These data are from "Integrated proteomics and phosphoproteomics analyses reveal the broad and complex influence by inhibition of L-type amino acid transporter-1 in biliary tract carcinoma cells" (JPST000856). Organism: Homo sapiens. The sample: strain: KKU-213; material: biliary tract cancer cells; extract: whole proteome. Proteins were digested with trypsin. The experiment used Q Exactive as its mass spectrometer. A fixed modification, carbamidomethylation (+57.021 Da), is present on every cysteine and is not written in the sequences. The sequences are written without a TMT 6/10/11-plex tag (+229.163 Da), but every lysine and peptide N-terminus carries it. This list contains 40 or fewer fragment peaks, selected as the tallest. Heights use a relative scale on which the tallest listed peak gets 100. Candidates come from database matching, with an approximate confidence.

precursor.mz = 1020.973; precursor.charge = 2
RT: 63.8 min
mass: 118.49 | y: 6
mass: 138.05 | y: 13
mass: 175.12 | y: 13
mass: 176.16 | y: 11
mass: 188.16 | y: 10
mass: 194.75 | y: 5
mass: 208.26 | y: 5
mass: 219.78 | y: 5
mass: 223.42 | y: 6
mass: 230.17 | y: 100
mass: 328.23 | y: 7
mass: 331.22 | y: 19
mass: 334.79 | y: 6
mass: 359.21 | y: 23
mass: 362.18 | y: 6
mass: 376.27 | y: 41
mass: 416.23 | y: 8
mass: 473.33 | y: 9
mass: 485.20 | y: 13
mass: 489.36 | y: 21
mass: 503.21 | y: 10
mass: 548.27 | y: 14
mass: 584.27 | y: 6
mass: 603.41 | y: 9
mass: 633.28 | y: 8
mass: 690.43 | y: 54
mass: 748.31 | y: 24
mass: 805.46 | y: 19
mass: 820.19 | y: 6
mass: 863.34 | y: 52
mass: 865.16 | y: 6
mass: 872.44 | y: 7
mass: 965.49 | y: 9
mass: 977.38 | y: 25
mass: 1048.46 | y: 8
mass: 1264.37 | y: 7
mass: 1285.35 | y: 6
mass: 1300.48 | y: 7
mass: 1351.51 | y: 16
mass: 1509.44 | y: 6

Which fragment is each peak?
{"230.17": "cleaved tag", "331.22": "a1", "359.21": "b1", "376.27": "y1", "416.23": "b2", "489.36": "y2", "548.27": "a3", "603.41": "y3", "633.28": "b4", "690.43": "y4", "748.31": "b5", "805.46": "y5", "863.34": "b6", "965.49": "y6", "977.38": "b7", "1351.51": "b10"}

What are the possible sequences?
EGCGDDNVCN(deam)SNLK - 0.99